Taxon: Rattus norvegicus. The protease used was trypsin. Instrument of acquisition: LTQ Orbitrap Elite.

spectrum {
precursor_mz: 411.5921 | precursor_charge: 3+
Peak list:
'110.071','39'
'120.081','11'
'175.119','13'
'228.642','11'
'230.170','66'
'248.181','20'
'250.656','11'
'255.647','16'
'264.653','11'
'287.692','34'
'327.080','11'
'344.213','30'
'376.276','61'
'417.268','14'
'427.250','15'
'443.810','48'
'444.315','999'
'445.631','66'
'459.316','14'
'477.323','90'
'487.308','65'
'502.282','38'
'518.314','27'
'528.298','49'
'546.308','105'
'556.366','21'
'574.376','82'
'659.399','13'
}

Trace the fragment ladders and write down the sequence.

The precursor appears at m/z 411.5921 with charge 3+; its neutral mass is 1231.754 Da.

The y series is read from the C-terminus and starts from water plus a proton (19.018):
y1 376.276: +357.258 = K(+229.16)
y2 477.323: +101.047 = T
y3 574.376: +97.053 = P
From the last y ion up to MH+: 658.39 = a stretch that the mass alone does not identify

b fragments, read from the N-terminus, starting with one proton (1.007):
b1 344.213: +343.206 = N with the terminal +229.16
b3 546.308: +202.095 = perhaps A + M, or T + T (order unknown)
b4 659.399: +113.091 = L/I
Gap from the last b ion to MH+ - H2O: 555.35 = a stretch that the mass alone does not identify

Putting the steps together: (tmt)-N[202.095 Da]LPTK(tmt). This is not a full sequence. I and L are not distinguished.

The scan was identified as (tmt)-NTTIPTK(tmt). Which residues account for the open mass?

Gap 202.095 -> TT (202.095)
The whole peptide comes to 1231.754 Da, against 1231.754 measured.

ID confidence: 0.99
Annotated peaks:
230.170  tag ion
287.692  y3(2+)
344.213  b1
376.276  y1
417.268  a2
427.250  b2-18
459.316  y2-18
477.323  y2
518.314  a3
528.298  b3-18
546.308  b3
556.366  y3-18
574.376  y3
659.399  b4